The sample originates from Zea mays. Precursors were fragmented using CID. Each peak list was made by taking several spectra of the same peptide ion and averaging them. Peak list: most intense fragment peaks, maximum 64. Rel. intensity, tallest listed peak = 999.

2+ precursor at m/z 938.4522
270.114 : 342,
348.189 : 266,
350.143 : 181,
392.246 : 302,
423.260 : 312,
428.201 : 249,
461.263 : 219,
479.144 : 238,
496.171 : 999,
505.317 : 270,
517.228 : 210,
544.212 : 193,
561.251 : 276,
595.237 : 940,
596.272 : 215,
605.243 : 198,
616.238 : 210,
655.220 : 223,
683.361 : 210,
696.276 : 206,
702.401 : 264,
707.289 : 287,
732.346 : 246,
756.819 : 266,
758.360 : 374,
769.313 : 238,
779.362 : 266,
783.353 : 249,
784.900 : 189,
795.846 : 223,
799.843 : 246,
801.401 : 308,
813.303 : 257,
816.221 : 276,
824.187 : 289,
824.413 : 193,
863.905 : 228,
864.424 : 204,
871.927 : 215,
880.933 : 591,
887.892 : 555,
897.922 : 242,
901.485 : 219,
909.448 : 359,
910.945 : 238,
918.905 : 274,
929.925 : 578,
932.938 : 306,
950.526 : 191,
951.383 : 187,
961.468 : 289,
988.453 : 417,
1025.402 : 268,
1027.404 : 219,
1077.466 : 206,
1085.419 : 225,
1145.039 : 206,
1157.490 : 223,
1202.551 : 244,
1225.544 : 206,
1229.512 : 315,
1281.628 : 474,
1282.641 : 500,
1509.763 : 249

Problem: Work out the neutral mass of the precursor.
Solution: By the relation M = (m/z − 1.00728) × 2, M is 1874.890 Da.

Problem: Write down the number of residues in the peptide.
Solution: 16 residues.

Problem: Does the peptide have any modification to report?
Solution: No reportable modification.

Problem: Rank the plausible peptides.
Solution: DNHEVTDDVSIVEYLK
Assignment confidence: 99%

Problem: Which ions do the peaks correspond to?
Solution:
- 496.171: b4
- 595.237: b5
- 880.933: y15^2+
- 929.925: precursor-NH3^2+
- 1282.641: y11 isotope
- 1281.628: y11
- 423.260: y3
- 1025.402: b9
- 1509.763: y13
- 799.843: b14-H2O^2+
- 479.144: b4-NH3
- 871.927: y15-H2O^2+
- 696.276: b6
- 1225.544: b11
- 950.526: y8

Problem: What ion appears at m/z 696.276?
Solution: m/z 696.276 is assigned as b6, that is, the first 6 residues (DNHEVT), charge 1+.

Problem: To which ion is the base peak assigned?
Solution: Ion: b4. m/z: 496.171. Corresponds to the first 4 residues (DNHE), charge 1+.

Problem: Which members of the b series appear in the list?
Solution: b4, b5, b6, b9 and b11.